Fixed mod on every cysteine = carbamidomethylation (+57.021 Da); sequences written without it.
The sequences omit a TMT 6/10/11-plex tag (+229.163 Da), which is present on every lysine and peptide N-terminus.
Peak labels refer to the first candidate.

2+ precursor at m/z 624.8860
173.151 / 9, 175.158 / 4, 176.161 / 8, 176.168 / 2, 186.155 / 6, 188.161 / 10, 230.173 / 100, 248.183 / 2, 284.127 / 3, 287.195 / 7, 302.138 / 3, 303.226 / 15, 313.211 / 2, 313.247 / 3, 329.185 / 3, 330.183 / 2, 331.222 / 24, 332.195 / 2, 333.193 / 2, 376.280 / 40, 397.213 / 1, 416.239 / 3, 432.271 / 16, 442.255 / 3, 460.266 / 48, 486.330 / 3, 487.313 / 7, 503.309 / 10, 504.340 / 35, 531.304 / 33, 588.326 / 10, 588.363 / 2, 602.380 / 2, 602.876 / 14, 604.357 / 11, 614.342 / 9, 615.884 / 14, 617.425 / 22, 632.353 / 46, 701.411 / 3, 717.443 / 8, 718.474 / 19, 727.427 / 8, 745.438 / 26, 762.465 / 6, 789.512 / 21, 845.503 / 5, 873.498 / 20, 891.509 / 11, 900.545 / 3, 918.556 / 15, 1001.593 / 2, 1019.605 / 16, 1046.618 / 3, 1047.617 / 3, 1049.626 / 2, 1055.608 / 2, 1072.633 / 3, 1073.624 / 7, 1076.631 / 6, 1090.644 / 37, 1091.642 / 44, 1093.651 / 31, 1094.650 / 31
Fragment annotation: intact tag at 230.173, internal EAT-18 at 284.127, internal EAT at 302.138, a_1 at 303.226, b_1 at 331.222, y_1 at 376.280, a_2 at 432.271, b_2-18 at 442.255, b_2 at 460.266, y_2-18 at 486.330, y_2-17 at 487.313, a_3 at 503.309, y_2 at 504.340, b_3 at 531.304, a_4 at 604.357, b_4-18 at 614.342, precursor-18(2+) at 615.884, y_3 at 617.425, b_4 at 632.353, a_5 at 717.443, y_4 at 718.474, b_5-18 at 727.427, b_5 at 745.438, y_5 at 789.512, a_6 at 845.503, b_6 at 873.498, y_6-18 at 900.545, y_6 at 918.556
Candidates:
1) TEATLQK: confident
Modified residues: only the fixed ones | Theoretical neutral mass: 1247.7491 Da | Error: +6.7 ppm | Explained intensity: 65% | Order not shown by the fragments: none

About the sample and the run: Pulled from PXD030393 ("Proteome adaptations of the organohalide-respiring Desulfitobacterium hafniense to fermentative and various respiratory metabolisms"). Species sampled: Desulfitobacterium hafniense DCB-2. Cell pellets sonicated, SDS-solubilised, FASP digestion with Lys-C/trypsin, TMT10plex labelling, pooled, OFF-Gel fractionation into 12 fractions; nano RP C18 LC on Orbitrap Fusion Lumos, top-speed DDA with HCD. Recorded for this sample: strain: DCB-2; material: cells; extract: OFF-Gel peptide fraction; fraction: 01. The enzyme used for digestion was trypsin. Fragmentation: HCD; instrument: Orbitrap Fusion Lumos.